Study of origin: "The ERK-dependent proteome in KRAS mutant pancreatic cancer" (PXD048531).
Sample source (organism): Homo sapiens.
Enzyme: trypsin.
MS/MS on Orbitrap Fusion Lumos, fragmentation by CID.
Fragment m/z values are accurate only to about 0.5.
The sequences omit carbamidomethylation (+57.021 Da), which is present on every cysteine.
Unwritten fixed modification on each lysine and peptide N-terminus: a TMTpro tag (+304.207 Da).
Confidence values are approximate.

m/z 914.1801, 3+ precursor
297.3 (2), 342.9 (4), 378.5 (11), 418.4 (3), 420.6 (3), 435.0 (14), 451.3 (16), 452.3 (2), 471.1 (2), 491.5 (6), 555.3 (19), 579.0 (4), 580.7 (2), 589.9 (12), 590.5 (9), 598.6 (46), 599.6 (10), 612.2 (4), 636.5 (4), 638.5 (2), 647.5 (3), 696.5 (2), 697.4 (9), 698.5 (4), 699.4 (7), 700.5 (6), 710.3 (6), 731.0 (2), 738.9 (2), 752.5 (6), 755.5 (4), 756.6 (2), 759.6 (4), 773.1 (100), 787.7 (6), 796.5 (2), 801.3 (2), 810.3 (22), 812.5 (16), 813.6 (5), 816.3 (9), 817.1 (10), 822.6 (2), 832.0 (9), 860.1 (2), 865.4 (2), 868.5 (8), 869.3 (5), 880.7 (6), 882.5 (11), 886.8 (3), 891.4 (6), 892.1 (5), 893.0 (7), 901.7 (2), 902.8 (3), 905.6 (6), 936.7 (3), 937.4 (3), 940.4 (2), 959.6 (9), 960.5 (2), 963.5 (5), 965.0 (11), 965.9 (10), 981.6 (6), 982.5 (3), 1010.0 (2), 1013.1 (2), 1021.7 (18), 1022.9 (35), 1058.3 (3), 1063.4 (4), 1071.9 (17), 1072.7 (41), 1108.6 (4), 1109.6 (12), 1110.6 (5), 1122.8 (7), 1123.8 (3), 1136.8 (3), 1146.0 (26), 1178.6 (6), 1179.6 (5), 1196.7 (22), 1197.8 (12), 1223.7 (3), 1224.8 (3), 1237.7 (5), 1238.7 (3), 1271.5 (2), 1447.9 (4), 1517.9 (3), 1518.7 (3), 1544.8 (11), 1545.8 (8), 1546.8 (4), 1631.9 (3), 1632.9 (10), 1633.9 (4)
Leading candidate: IHEAIIQSPPIDYFDVFK (confident)
Formula: C118[13C]14H200N24[15N]4O34; Monoisotopic mass: 2739.5133 Da; Backbone bonds with an ion: 15 of 17; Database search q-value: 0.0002
Peak assignments:
m/z 451.3: y(1)
m/z 598.6: y(2)
m/z 697.4: y(3)
m/z 812.5: y(4)
m/z 959.6: y(5)
m/z 1237.7: y(7)
m/z 1447.9: y(9)
m/z 1544.8: y(10)
m/z 773.1: y(10) 2+
m/z 1631.9: y(11)
m/z 816.3: y(11) 2+
m/z 880.7: y(12) 2+
m/z 418.4: b(1)
m/z 555.3: b(2)
m/z 755.5: b(4)
m/z 378.5: b(4) 2+
m/z 868.5: b(5)
m/z 435.0: b(5) 2+
m/z 981.6: b(6)
m/z 1109.6: b(7)
m/z 1196.7: b(8)
m/z 647.5: b(9) 2+
m/z 752.5: b(11) 2+
m/z 810.3: b(12) 2+
m/z 965.0: b(14) 2+
m/z 1022.9: b(15) 2+
m/z 1071.9: b(16) 2+
m/z 1146.0: b(17) 2+
m/z 589.9: b(8)-H2O 2+
m/z 882.5: b(13)-H2O 2+
m/z 452.3: y(1) isotope
m/z 599.6: y(2) isotope
m/z 698.5: y(3) isotope
m/z 756.6: b(4) isotope
m/z 813.6: y(4) isotope
m/z 869.3: b(5) isotope
m/z 960.5: y(5) isotope
m/z 982.5: b(6) isotope
m/z 1110.6: b(7) isotope
m/z 1197.8: b(8) isotope
m/z 1238.7: y(7) isotope
m/z 1545.8: y(10) isotope